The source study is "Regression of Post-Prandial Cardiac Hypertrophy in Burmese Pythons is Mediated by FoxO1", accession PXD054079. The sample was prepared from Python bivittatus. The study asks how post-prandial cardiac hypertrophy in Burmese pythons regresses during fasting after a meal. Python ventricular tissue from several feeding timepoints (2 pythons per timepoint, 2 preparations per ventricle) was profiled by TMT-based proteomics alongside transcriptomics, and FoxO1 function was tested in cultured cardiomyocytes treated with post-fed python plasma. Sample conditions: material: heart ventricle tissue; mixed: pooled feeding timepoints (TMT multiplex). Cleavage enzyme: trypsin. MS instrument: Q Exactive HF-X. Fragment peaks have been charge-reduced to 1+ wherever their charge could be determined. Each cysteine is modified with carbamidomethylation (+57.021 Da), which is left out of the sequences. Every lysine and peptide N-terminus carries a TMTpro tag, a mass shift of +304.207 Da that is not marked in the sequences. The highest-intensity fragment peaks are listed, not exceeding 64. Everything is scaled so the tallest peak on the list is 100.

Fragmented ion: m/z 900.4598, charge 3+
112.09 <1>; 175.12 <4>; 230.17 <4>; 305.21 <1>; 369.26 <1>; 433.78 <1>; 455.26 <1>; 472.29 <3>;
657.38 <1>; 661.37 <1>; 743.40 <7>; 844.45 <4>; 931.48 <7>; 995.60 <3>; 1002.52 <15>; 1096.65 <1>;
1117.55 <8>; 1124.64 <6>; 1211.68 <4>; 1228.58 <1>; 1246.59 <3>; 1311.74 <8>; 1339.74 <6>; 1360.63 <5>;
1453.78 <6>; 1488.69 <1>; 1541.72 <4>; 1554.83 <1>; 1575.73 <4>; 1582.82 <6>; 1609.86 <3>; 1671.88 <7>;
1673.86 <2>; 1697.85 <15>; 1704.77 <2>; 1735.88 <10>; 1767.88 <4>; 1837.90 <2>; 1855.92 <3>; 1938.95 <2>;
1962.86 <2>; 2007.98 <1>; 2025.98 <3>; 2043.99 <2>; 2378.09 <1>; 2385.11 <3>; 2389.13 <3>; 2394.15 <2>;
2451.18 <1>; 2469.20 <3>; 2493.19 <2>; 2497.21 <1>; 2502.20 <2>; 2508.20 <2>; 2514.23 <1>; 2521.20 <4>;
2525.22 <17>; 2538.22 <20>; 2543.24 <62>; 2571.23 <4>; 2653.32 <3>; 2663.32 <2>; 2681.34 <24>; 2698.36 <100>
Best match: KEEESQNEDASTSPSPVTR 0.99
Formula: C99[13C]14H185N27[15N]4O44 | Error: +1.2 ppm | Backbone bonds with an ion: 15 of 18 | From protein: Ena/VASP-like protein isoform X1 (EVL, A0A9F5MSI2) | Location: 441-459 | Measured neutral mass: 2698.358 Da | Order taken from the database: P14-S15, P16-T18
Fragment ions: 112.09: Imm-R-NH3, 175.12: y1, 305.21: whole tag, 369.26: b1^2+, 433.78: b2^2+, 455.26: y4-NH3, 472.29: y4, 661.37: b6-H2O^2+, 743.40: y7, 844.45: y8, 931.48: y9, 995.60: b3, 1002.52: y10, 1096.65: a4, 1117.55: y11, 1124.64: b4, 1211.68: b5, 1228.58: y12-H2O, 1246.59: y12, 1311.74: a6, 1339.74: b6, 1360.63: y13, 1453.78: b7, 1488.69: y14, 1554.83: a8, 1575.73: y15, 1582.82: b8, 1697.85: b9, 1704.77: y16, 1837.90: b11-H2O, 1855.92: b11, 1938.95: b12-H2O, 1962.86: y18, 2025.98: b13-H2O, 2043.99: b13, 2508.20: b18-NH3